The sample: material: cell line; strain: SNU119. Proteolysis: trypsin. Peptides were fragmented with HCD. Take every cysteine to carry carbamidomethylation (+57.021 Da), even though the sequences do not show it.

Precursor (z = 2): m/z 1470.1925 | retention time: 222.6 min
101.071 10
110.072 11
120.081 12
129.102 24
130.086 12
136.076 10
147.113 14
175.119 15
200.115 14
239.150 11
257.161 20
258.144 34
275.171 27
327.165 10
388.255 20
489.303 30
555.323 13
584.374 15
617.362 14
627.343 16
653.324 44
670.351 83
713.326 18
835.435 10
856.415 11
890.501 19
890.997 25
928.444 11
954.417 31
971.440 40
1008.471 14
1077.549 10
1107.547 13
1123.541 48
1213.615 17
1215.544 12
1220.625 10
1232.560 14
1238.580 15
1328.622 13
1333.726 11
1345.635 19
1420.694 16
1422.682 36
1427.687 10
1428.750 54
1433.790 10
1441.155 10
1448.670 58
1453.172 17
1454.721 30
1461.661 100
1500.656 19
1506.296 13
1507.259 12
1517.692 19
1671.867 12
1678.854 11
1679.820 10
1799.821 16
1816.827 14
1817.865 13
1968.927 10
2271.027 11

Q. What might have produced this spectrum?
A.
1. [+43.0058]-RLLEDGEDFNLGDALDSSNSMQTIQK (high, 99%)

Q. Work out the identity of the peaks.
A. imm(Q) (101.071), imm(F) (120.081), y1-H2O (129.102), y1-NH3 (130.086), y1 (147.113), b1 (200.115), y2-H2O (257.161), y2-NH3 (258.144), y2 (275.171), y3 (388.255), y4 (489.303), b4 (555.323), y5 (617.362), b5-NH3 (653.324), b5 (670.351), y7 (835.435), b7 (856.415), b8-NH3 (954.417), b8 (971.440), y10 (1123.541), b10 (1232.560), y11 (1238.580), b11-NH3 (1328.622), b11 (1345.635), y13 (1422.682), precursor-NH3^2 (1461.661), b13-NH3 (1500.656), b13 (1517.692), b16-NH3 (1799.821), b16 (1816.827), y18 (1968.927)